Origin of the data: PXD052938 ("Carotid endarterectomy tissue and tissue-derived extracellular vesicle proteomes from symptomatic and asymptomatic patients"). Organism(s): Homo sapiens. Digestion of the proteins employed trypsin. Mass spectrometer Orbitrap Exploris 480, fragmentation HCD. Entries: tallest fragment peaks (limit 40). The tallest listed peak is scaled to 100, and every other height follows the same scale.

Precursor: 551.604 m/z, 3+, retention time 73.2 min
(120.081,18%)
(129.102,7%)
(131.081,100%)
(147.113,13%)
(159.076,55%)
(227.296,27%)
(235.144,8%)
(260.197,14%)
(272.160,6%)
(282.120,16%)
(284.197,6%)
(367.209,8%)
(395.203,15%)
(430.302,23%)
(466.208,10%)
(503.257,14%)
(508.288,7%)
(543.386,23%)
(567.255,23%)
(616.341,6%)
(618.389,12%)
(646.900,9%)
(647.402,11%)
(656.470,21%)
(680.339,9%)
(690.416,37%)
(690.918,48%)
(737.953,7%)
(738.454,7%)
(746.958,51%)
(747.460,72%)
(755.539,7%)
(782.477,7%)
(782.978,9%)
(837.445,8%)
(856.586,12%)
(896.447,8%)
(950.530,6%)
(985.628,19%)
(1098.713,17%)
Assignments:
- y_4, 466.21
- y_5 +T, 567.26
- y_6 +I, 680.34
- y_5-64, 503.26
- y_6-64, 616.34
- a_2, 235.14
- imm(F), 120.08
Best candidate: VYDFLSTFITSGM(ox)R
Posterior probability: 60%
Likely co-fragmented peptide: SALSGHLETVILGLLK, 3+, precursor 551.00. Ions: y_1 147.11, b_2 159.08, y_2 260.20, b_3 272.16, y_4 430.30, y_5 543.39, y_6 656.47, y_7 755.54, y_8 856.59, b_9 896.45, y_9 985.63, y_10 1098.71